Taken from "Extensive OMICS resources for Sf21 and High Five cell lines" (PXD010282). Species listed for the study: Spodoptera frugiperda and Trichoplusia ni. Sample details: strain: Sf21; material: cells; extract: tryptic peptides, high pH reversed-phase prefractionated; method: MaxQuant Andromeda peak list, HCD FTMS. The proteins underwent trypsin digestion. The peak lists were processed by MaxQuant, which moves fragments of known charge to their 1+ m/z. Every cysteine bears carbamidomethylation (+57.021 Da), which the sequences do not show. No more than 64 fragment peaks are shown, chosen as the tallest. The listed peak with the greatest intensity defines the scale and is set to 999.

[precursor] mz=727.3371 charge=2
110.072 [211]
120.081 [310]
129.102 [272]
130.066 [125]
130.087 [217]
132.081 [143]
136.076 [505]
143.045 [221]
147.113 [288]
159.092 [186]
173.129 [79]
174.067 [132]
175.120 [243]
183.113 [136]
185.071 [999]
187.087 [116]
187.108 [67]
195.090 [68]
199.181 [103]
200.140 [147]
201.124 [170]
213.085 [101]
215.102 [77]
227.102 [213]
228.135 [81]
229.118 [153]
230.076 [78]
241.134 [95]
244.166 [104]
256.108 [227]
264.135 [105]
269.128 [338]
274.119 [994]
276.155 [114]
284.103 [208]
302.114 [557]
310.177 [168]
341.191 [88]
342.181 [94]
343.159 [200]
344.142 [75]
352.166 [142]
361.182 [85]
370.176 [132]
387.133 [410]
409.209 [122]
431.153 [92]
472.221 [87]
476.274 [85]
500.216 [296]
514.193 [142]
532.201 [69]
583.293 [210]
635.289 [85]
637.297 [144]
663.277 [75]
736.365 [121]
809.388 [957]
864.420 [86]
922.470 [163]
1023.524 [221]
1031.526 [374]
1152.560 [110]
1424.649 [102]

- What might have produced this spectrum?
    N[Deamidated]WETLPECLYK | very strong

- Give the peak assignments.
  147.113 y1
310.177 y2
583.293 y4
809.388 y6
922.470 y7
1023.524 y8
1152.560 y9
302.114 b2
431.153 b3
532.201 b4
129.102 y1-H2O
130.087 y1-NH3
284.103 b2-H2O
514.193 b4-H2O
274.119 a2
387.133 internal PEC
500.216 internal LPEC
663.277 internal PECLY
136.076 immonium Y
159.092 immonium W

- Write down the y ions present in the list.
  y1, y2, y4, y6, y7, y8 and y9.

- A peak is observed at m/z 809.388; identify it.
  The ion observed at m/z 809.388 is y6. It represents the last 6 residues (PECLYK), charge 1+.